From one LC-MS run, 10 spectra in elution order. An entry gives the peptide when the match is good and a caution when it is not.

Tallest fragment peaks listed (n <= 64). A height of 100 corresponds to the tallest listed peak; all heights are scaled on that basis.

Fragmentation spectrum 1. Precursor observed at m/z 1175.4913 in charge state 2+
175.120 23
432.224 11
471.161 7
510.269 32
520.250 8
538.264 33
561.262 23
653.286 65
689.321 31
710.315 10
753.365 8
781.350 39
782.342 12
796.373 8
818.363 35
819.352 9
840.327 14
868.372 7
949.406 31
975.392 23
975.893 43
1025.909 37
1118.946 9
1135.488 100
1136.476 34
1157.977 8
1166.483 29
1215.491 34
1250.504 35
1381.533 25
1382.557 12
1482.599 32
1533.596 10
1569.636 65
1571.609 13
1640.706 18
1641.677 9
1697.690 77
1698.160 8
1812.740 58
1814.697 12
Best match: IGETHDGASTMDWMEQEQER
Match confidence: high, 99%
Chemical formula: C95H144N28O38S2 | Calculated monoisotopic mass: 2348.9638 Da | Matched intensity: 85% | Cleavages seen: 17 of 19 | Organism: Brucella abortus | Measured neutral mass: 2348.968 Da | Order not shown by the fragments: G2-E3, Q18-E19
Peaks accounted for: {"y(1)": 175.120, "y(3)": 432.224, "y(4)": 561.262, "y(5)": 689.321, "y(6)": 818.363, "y(7)": 949.406, "y(8)": 1135.488, "y(9)": 1250.504, "y(10)": 1381.533, "y(11)": 1482.599, "y(12)": 1569.636, "y(14)": 1697.690, "y(15)": 1812.740, "y(16)++": 975.392, "y(17)++": 1025.909, "y(19)++": 1118.946, "b(5)": 538.264, "b(6)": 653.286, "b(7)": 710.315, "b(8)": 781.350, "b(9)": 868.372, "b(12)": 1215.491, "y(14)-H2O++": 840.327, "b(5)-H2O": 520.250, "a(5)": 510.269, "precursor-H2O++": 1166.483, "y(16)++ isotope": 975.893}

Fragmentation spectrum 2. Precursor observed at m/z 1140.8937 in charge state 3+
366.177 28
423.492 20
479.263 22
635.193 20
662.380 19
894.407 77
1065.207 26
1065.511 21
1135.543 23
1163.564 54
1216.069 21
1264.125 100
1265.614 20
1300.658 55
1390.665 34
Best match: IDHLYHDPHEQGVDLTLHHGDLTDTSSLVR
Match confidence: low, 60%
Measured neutral mass: 3419.659 Da
Peaks accounted for: {"y(6)": 662.380, "y(12)": 1300.658, "y(23)++": 1264.125, "b(3)": 366.177, "b(4)": 479.263, "b(7)": 894.407}

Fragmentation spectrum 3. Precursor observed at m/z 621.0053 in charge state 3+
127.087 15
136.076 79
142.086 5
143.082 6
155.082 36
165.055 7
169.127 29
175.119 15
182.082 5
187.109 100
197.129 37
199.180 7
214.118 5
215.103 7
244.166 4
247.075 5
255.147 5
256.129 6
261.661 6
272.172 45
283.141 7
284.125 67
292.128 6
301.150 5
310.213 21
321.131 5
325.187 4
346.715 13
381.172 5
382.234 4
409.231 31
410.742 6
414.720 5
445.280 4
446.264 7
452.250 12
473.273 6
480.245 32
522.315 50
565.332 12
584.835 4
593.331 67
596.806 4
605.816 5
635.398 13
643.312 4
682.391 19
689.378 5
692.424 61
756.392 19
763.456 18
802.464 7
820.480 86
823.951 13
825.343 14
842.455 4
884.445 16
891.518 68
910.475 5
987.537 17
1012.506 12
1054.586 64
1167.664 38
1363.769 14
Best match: DVPGEPVIYAGAGIIHPR
Match confidence: high, 99%
Chemical formula: C85H133N23O24 | Calculated monoisotopic mass: 1859.9894 Da | Matched intensity: 81% | Cleavages seen: 13 of 17 | Organism: Brucella abortus | Measured neutral mass: 1859.994 Da | Order not shown by the fragments: D1-V2, P3-E5, P6-V7
Peaks accounted for: {"y(1)": 175.119, "y(2)": 272.172, "y(3)": 409.231, "y(4)": 522.315, "y(4)++": 261.661, "y(5)": 635.398, "y(6)": 692.424, "y(6)++": 346.715, "y(7)": 763.456, "y(7)++": 382.234, "y(8)": 820.480, "y(8)++": 410.742, "y(9)": 891.518, "y(9)++": 446.264, "y(10)": 1054.586, "y(11)": 1167.664, "y(13)": 1363.769, "y(13)++": 682.391, "y(16)++": 823.951, "b(2)": 215.103, "y(2)-NH3": 255.147, "a(2)": 187.109, "int(PG-CO)": 127.087, "int(PG)": 155.082, "int(VP)": 197.129, "int(PGE)": 284.125, "int(YAG)": 292.128, "int(PVI)": 310.213, "int(PVIY)": 473.273, "int(PGEPV)": 480.245, "int(PGEPVI)": 593.331, "Imm-Y": 136.076}

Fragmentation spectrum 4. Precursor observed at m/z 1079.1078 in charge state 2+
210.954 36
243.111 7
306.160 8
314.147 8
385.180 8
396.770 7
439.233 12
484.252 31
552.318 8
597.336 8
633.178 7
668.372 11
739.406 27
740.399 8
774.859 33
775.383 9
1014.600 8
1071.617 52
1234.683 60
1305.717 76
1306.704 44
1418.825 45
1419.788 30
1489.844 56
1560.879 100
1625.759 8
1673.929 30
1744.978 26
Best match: VGGAQAIAALAYGTETIRPVAK
Match confidence: fairly high, 90%
Chemical formula: C96H161N27O29 | Calculated monoisotopic mass: 2156.1954 Da | Matched intensity: 61% | Cleavages seen: 9 of 21 | Organism: Brucella abortus | Measured neutral mass: 2156.201 Da | Order not shown by the fragments: V1-Q5, T14-K22
Peaks accounted for: {"y(9)": 1014.600, "y(10)": 1071.617, "y(11)": 1234.683, "y(12)": 1305.717, "y(14)": 1489.844, "y(15)": 1560.879, "y(17)": 1744.978, "b(6)": 484.252, "b(7)": 597.336, "b(8)": 668.372, "b(9)": 739.406, "int(GGAQ)": 314.147}

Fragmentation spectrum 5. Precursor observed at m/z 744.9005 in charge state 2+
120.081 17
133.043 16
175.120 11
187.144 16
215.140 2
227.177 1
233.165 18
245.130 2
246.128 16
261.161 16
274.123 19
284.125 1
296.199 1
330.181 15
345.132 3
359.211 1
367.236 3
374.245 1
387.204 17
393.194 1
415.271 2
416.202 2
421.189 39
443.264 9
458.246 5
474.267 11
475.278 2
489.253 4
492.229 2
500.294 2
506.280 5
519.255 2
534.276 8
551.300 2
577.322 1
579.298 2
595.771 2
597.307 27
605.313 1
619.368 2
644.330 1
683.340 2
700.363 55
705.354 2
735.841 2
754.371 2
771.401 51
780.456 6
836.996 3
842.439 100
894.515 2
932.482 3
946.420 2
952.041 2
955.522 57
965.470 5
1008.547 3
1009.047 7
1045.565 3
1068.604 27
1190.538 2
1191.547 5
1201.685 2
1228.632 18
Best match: FLC(cam)LLAAPEGIER
Match confidence: high, 99%
Chemical formula: C67H109N17O19S | Calculated monoisotopic mass: 1487.7806 Da | Matched intensity: 77% | Cleavages seen: 8 of 12 | Organism: Brucella abortus | Measured neutral mass: 1487.786 Da | Order not shown by the fragments: F1-L2, P8-E9, G10-E12
Peaks accounted for: {"y(1)": 175.120, "y(4)": 474.267, "y(6)": 700.363, "y(7)": 771.401, "y(8)": 842.439, "y(9)": 955.522, "y(10)": 1068.604, "y(11)": 1228.632, "b(2)": 261.161, "b(3)": 421.189, "b(4)": 534.276, "y(6)-NH3": 683.340, "y(7)-NH3": 754.371, "a(2)": 233.165, "a(3)": 393.194, "a(4)": 506.280, "int(LL)": 227.177, "int(LC(cam)-CO)": 246.128, "int(LC(cam))": 274.123, "int(PEG)": 284.125, "int(LC(cam)L)": 387.204, "int(C(cam)LLA)": 458.246, "int(LC(cam)LL)": 500.294, "Imm-F": 120.081, "Imm-C(cam)": 133.043}

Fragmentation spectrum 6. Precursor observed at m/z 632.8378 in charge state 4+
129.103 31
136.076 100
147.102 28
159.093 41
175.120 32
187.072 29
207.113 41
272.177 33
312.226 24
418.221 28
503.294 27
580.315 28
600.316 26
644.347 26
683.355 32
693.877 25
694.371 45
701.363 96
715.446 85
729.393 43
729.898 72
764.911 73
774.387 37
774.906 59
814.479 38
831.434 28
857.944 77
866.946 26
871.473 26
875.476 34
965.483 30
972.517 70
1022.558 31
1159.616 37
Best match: KWVADTLGEAAVGAHFAAVSTALDK
Match confidence: fairly high, 90%
Chemical formula: C114H178N30O35 | Calculated monoisotopic mass: 2527.3071 Da | Matched intensity: 50% | Cleavages seen: 11 of 24 | Organism: Brucella abortus | Measured neutral mass: 2527.322 Da | Order not shown by the fragments: K1-D5, G13-A14, A17-K25
Peaks accounted for: {"y(9)": 875.476, "y(10)": 1022.558, "y(11)": 1159.616, "y(11)++": 580.315, "y(13)++": 644.347, "y(14)++": 693.877, "y(15)++": 729.393, "y(16)++": 764.911, "y(18)++": 857.944, "b(5)": 600.316, "b(6)": 701.363, "b(8)": 871.473, "y(1)-H2O": 129.103, "b(6)-H2O": 683.355, "int(AD)": 187.072, "Imm-W": 159.093, "y(15)++ isotope": 729.898}

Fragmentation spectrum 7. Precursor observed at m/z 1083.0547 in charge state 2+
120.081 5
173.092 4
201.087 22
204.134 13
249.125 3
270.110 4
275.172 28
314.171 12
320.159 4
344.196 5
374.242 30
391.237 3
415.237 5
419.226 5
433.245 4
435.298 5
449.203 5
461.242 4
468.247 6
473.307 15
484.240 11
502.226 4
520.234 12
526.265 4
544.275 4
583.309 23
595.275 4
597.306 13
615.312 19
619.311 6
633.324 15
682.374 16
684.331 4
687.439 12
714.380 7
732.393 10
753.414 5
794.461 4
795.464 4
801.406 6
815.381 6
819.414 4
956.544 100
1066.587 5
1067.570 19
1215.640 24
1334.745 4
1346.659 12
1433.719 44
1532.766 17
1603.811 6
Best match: EAIFTAVSMMQPGDTLVVAGK
Match confidence: high, 99%
Chemical formula: C95H157N23O30S2 | Calculated monoisotopic mass: 2164.0908 Da | Matched intensity: 76% | Cleavages seen: 13 of 20 | Organism: Brucella abortus | Measured neutral mass: 2164.095 Da | Order not shown by the fragments: E1-A2, S8-M9, M10-Q11, P12-D14, T15-L16, G20-K21
Peaks accounted for: {"y(2)": 204.134, "y(3)": 275.172, "y(4)": 374.242, "y(5)": 473.307, "y(7)": 687.439, "y(10)": 956.544, "y(12)": 1215.640, "y(14)": 1433.719, "y(16)": 1603.811, "b(2)": 201.087, "b(3)": 314.171, "b(4)": 461.242, "b(6)": 633.324, "b(7)": 732.393, "y(11)-H2O": 1066.587, "y(11)-NH3": 1067.570, "b(5)-H2O": 544.275, "b(6)-H2O": 615.312, "b(7)-H2O": 714.380, "b(8)-H2O": 801.406, "a(2)": 173.092, "a(4)": 433.245, "int(FT)": 249.125, "int(PGD)": 270.110, "int(FTA)": 320.159, "int(FTAV)": 419.226, "int(PGDTL)": 484.240, "int(PGDTLV)": 583.309, "Imm-F": 120.081}

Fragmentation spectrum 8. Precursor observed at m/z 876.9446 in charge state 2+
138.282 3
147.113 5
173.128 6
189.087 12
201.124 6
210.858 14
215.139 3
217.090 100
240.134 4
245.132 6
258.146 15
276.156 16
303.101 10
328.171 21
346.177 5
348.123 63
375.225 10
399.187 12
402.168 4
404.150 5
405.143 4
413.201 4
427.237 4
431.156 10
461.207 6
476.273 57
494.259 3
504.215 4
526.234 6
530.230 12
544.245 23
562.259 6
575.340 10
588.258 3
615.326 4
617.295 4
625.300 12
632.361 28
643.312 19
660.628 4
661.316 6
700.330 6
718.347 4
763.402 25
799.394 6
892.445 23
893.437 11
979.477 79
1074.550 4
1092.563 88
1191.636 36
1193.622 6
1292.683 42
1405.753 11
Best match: SEMLTVLSEMGVTVEK
Match confidence: high, 99%
Chemical formula: C74H129N17O27S2 | Calculated monoisotopic mass: 1751.8685 Da | Matched intensity: 71% | Cleavages seen: 13 of 15 | Organism: Brucella abortus | Measured neutral mass: 1751.875 Da | Order not shown by the fragments: S1-M3
Peaks accounted for: {"y(1)": 147.113, "y(2)": 276.156, "y(3)": 375.225, "y(4)": 476.273, "y(5)": 575.340, "y(6)": 632.361, "y(7)": 763.402, "y(8)": 892.445, "y(9)": 979.477, "y(10)": 1092.563, "y(11)": 1191.636, "y(12)": 1292.683, "y(13)": 1405.753, "b(3)": 348.123, "b(4)": 461.207, "b(5)": 562.259, "y(2)-H2O": 258.146, "y(10)-H2O": 1074.550, "b(5)-H2O": 544.245, "b(6)-H2O": 643.312, "a(2)": 189.087, "int(TV-CO)": 173.128, "int(TV)": 201.124, "int(LT)": 215.139, "int(ML)": 245.132, "int(MLT-H2O)": 328.171, "int(MLT)": 346.177, "int(SEMG)": 405.143}

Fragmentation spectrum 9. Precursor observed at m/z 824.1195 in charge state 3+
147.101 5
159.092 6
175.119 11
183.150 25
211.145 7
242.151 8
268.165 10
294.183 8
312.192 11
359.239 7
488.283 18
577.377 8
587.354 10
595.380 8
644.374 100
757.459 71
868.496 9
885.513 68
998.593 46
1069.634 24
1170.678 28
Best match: GLPITLSTAC(cam)ASGATAIQLGVEAIR
Match confidence: high, 99%
Chemical formula: C106H184N30O35S | Calculated monoisotopic mass: 2469.3261 Da | Matched intensity: 98% | Cleavages seen: 12 of 24 | Organism: Brucella abortus | Measured neutral mass: 2469.337 Da | Order not shown by the fragments: G1-P3, I4-L6, S7-A14, A23-I24
Peaks accounted for: {"y(1)": 175.119, "y(3)": 359.239, "y(4)": 488.283, "y(5)": 587.354, "y(5)++": 294.183, "y(6)": 644.374, "y(7)": 757.459, "y(8)": 885.513, "y(9)": 998.593, "y(10)": 1069.634, "y(11)": 1170.678, "b(3)": 268.165, "b(6)": 595.380, "y(8)-NH3": 868.496, "b(6)-H2O": 577.377, "int(LP-CO)": 183.150, "int(LP)": 211.145, "int(IQ)": 242.151, "int(PIT)": 312.192}

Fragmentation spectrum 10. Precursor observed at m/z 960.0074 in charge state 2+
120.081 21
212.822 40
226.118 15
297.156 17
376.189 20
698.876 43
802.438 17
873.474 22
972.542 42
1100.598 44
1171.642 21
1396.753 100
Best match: LDFFPQAGAVAAIEGSLGR
Match confidence: fairly high, 90%
Chemical formula: C87H135N23O26 | Calculated monoisotopic mass: 1917.9949 Da | Matched intensity: 90% | Cleavages seen: 7 of 18 | Organism: Brucella abortus | Measured neutral mass: 1918.000 Da | Order not shown by the fragments: L1-F3, P5-Q6, G8-A9, A12-R19
Peaks accounted for: {"y(8)": 802.438, "y(9)": 873.474, "y(10)": 972.542, "y(12)": 1100.598, "y(13)": 1171.642, "y(15)": 1396.753, "y(15)++": 698.876, "b(3)": 376.189, "int(PQ)": 226.118, "int(PQA)": 297.156, "Imm-F": 120.081}

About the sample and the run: organism=Brucella abortus. Sample details: strain: 104-M; material: cells. Proteins were subjected to digestion with trypsin. Analysis was carried out on Q Exactive.